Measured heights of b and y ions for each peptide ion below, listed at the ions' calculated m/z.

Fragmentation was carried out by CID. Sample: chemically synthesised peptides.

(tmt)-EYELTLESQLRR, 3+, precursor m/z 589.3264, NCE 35
```
1) 175.119(114) y1
2) 330.201(343) y5^2
3) 331.220(57) y2
4) 359.213(100) b1
5) 394.722(71) y6^2
6) 444.304(57) y3
7) 451.264(71) y7^2
8) 501.788(114) y8^2
9) 522.276(143) b2
10) 558.330(571) y9^2
11) 572.363(214) y4
12) 622.852(43) y10^2
13) 651.319(414) b3
14) 659.395(57) y5
15) 704.383(157) y11^2
16) 764.403(229) b4
17) 788.437(100) y6
18) 796.430(1000) b11^2
19) 865.450(243) b5
20) 978.535(57) b6
21) 1107.577(71) b7
```

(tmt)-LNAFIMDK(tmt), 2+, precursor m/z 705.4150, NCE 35
```
1) 343.254(150) b1
2) 376.276(810) y1
3) 457.297(230) b2
4) 491.303(120) y2
5) 528.334(240) b3
6) 622.343(350) y3
7) 675.403(370) b4
8) 735.427(320) y4
9) 788.487(330) b5
10) 882.496(320) y5
11) 919.527(150) b6
12) 953.533(190) y6
13) 1034.554(1000) b7
14) 1067.576(440) y7
```

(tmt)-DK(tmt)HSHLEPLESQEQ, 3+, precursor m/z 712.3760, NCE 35
```
1) 276.119(33) y2
2) 345.197(77) b1
3) 420.261(22) b3^2
4) 463.777(22) b4^2
5) 491.210(33) y4
6) 532.306(88) b5^2
7) 588.848(121) b6^2
8) 605.291(22) y10^2
9) 648.807(44) y11^2
10) 653.369(1000) b7^2
11) 702.455(33) b2
12) 758.438(231) b9^2
13) 822.959(714) b10^2
14) 830.389(176) y7
15) 839.514(11) b3
16) 866.475(110) b11^2
17) 895.965(55) y13^2
18) 930.504(538) b12^2
19) 959.432(22) y8
20) 995.026(802) b13^2
21) 1176.689(11) b6
22) 1305.732(33) b7
```

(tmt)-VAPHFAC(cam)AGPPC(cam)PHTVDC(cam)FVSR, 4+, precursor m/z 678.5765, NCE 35
```
1) 317.697(580) b4^2
2) 329.239(60) b1
3) 361.219(20) y3
4) 391.232(320) b5^2
5) 392.176(180) y6^2
6) 400.276(220) b2
7) 406.529(20) y10^3
8) 426.750(560) b6^2
9) 459.873(40) y11^3
10) 492.234(120) y8^2
11) 497.328(340) b3
12) 506.765(480) b7^2
13) 508.288(100) y4
14) 524.575(80) y13^3
15) 542.284(140) b8^2
16) 560.764(60) y9^2
17) 567.261(140) y15^3
18) 570.795(420) b9^2
19) 576.948(200) b14^3
20) 609.290(180) y10^2
21) 610.631(100) b15^3
22) 619.321(100) b10^2
23) 620.604(120) y16^3
24) 634.387(640) b4
25) 643.654(160) b16^3
26) 644.283(100) y17^3
27) 668.318(200) y5
28) 681.996(20) b17^3
29) 689.306(60) y11^2
30) 693.306(80) y18^3
31) 735.339(80) b18^3
32) 737.832(60) y12^2
33) 738.992(80) y19^3
34) 747.863(180) b12^2
35) 771.343(60) y20^3
36) 781.456(60) b5
37) 783.345(160) y6
38) 784.362(100) b19^3
39) 786.358(980) y13^2
40) 796.389(40) b13^2
41) 814.869(1000) y14^2
42) 817.385(60) b20^3
43) 846.396(60) b21^3
44) 850.388(640) y15^2
45) 852.493(160) b6
46) 864.919(60) b14^2
47) 882.414(160) y7
48) 915.443(40) b15^2
49) 930.403(680) y16^2
50) 965.922(740) y17^2
51) 983.461(180) y8
52) 1012.524(20) b7
53) 1039.456(180) y18^2
54) 1083.561(20) b8
55) 1120.520(20) y9
56) 1140.582(40) b9
57) 1217.573(100) y10
58) 1474.657(20) y12
```

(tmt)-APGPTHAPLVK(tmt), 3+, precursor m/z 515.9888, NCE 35
```
1) 301.207(20) b1
2) 343.244(160) y4^2
3) 376.276(110) y1
4) 378.763(40) y5^2
5) 395.724(620) b6^2
6) 431.243(960) b7^2
7) 447.292(50) y6^2
8) 455.282(10) b3
9) 475.344(140) y2
10) 479.769(30) b8^2
11) 497.816(20) y7^2
12) 536.311(80) b9^2
13) 546.342(10) y8^2
14) 585.845(70) b10^2
15) 588.428(40) y3
16) 623.379(30) y10^2
17) 653.382(130) b5
18) 685.481(1000) y4
19) 756.518(90) y5
20) 790.441(40) b6
21) 861.478(90) b7
```

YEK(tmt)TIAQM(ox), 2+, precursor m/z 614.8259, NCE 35
```
1) 293.113(30) b2
2) 294.112(150) y2
3) 365.149(380) y3
4) 376.213(30) b4^2
5) 432.755(70) b5^2
6) 468.773(130) y6^2
7) 478.233(170) y4
8) 532.303(510) b7^2
9) 533.294(720) y7^2
10) 579.281(150) y5
11) 650.371(190) b3
12) 751.419(120) b4
13) 864.503(1000) b5
14) 935.540(650) b6
15) 936.539(390) y6
16) 1063.599(350) b7
17) 1065.581(60) y7
```

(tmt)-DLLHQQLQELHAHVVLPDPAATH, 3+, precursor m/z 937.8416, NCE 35
```
1) 328.162(10) y3
2) 345.197(110) b1
3) 399.199(10) y4
4) 458.281(110) b2
5) 482.774(20) b6^2
6) 496.251(190) y5
7) 539.316(10) b7^2
8) 571.365(30) b3
9) 603.346(20) b8^2
10) 667.867(40) b9^2
11) 682.857(10) y13^2
12) 708.424(130) b4
13) 724.409(50) b10^2
14) 739.399(50) y14^2
15) 792.938(80) b11^2
16) 821.415(60) y8
17) 828.457(290) b12^2
18) 836.483(80) b5
19) 867.950(40) y16^2
20) 896.986(190) b13^2
21) 920.484(130) y9
22) 946.521(110) b14^2
23) 964.541(30) b6
24) 996.055(350) b15^2
25) 1019.552(50) y10
26) 1052.597(540) b16^2
27) 1077.625(60) b7
28) 1101.123(10) b17^2
29) 1121.080(20) y20^2
30) 1156.611(70) y11
31) 1158.637(1000) b18^2
32) 1177.622(30) y21^2
33) 1205.684(20) b8
34) 1207.163(20) b19^2
35) 1227.648(30) y12
36) 1234.164(30) y22^2
37) 1242.682(70) b20^2
38) 1278.200(120) b21^2
39) 1328.724(120) b22^2
40) 1334.727(40) b9
41) 1364.707(10) y13
42) 1447.811(30) b10
43) 1477.791(10) y14
44) 1606.834(10) y15
45) 1655.907(30) b12
```

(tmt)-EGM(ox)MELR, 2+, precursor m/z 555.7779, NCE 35
```
1) 175.119(100) y1
2) 288.203(1000) y2
3) 376.675(30) y6^2
4) 417.246(420) y3
5) 548.286(120) y4
6) 563.270(20) b3
7) 694.310(380) b4
8) 695.321(150) y5
9) 823.353(680) b5
10) 936.437(110) b6
```